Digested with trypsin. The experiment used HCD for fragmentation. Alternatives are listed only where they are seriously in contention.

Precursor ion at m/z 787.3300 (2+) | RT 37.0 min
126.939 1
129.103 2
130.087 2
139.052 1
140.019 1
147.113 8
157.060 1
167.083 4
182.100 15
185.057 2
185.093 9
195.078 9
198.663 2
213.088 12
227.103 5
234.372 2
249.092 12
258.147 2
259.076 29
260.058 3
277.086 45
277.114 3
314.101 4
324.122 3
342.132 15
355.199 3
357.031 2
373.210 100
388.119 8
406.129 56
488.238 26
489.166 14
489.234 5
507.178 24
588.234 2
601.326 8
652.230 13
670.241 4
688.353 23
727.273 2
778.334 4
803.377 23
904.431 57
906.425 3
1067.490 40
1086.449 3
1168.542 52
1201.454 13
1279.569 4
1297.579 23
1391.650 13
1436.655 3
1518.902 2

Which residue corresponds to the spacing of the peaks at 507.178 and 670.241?
Measured gap 163.063 versus residue mass 163.063: a match to tyrosine (Y).

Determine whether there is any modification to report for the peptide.
Yes, specifically oxidation on M1.

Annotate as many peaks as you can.
y3 373.210
y8 904.431
b3 406.129
y10 1168.542
b2 277.086
y9 1067.490
b2-H2O 259.076
y4 488.238
b4 507.178
y7 803.377
y6 688.353
y11 1297.579
b3-CH4SO 342.132
b4-H2O 489.166
b5-H2O 652.230
b10 1201.454
b2-CH4SO 213.088
a2 249.092
y1 147.113
y5 601.326
b3-H2O 388.119
internal PE 227.103
precursor-H2O++ 778.334
y11-H2O 1279.569
b5 670.241
y3-H2O 355.199
y1-H2O 129.103
y1-NH3 130.087
y2-H2O 258.147

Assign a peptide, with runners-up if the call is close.
M[Oxidation]EETYTDSLDPEK
Certainty: strong

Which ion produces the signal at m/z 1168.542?
m/z 1168.542: y10, the last 10 residues (TYTDSLDPEK), charge 1+.

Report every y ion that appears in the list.
y1, y3, y4, y5, y6, y7, y8, y9, y10 and y11.